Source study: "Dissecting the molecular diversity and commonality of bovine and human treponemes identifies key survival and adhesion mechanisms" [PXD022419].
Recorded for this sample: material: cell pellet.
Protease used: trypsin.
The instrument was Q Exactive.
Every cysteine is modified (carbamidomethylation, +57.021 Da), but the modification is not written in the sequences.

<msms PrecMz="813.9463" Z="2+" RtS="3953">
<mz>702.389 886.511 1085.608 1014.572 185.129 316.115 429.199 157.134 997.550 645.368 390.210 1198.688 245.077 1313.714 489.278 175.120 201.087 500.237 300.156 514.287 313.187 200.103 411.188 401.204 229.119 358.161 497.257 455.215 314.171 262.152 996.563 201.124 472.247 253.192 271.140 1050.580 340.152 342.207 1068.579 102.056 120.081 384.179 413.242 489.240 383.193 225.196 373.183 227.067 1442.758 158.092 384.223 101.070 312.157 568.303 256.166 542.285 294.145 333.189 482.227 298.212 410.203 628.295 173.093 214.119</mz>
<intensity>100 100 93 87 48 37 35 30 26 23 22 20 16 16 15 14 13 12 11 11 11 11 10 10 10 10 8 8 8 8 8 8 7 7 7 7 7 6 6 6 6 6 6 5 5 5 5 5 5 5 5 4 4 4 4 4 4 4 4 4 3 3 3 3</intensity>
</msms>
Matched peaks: 175.120 [y1 +R], 262.152 [y2 +S], 333.189 [y3 +A], 390.210 [y4 +G], 489.278 [y5 +V], 645.368 [y7 +GV], 702.389 [y8 +G], 886.511 [y10 +AL], 1014.572 [y11 +Q], 1085.608 [y12 +A], 1198.688 [y13 +L], 1313.714 [y14 +D], 1442.758 [y15 +E], 185.129 [b2 +LA], 314.171 [b3 +E], 429.199 [b4 +D], 542.285 [b5 +L], 158.092 [y1-NH3], 373.183 [y4-NH3], 472.247 [y5-NH3], 996.563 [y11-H2O], 997.550 [y11-NH3], 1068.579 [y12-NH3], 411.188 [b4-H2O], 157.134 [a2], 401.204 [a4], 514.287 [a5], 173.093 [int(AE-CO)], 200.103 [int(AQ)], 201.087 [int(AE)], 201.124 [int(DL-CO)], 214.119 [int(GGV)], 227.067 [int(ED-H2O)], 229.119 [int(DL)], 245.077 [int(ED)], 256.166 [int(GVV)], 271.140 [int(AQA)], 300.156 [int(DLA)], 313.187 [int(LAQ)], 316.115 [int(AED)], 340.152 [int(EDL-H2O)], 358.161 [int(EDL)], 384.223 [int(LAQA)], 101.070 [imm. Q], 102.056 [imm. E]
Plausible peptides:
#1 LAEDLAQALGGVVGASR, 0.99
Modifications: none
Chemical formula: C69H119N21O24
Precursor mass error: +2.7 ppm
Explained intensity: 89%
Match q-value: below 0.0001
Residues whose order the peaks leave open: L1-A2, A8-L9, G11-V12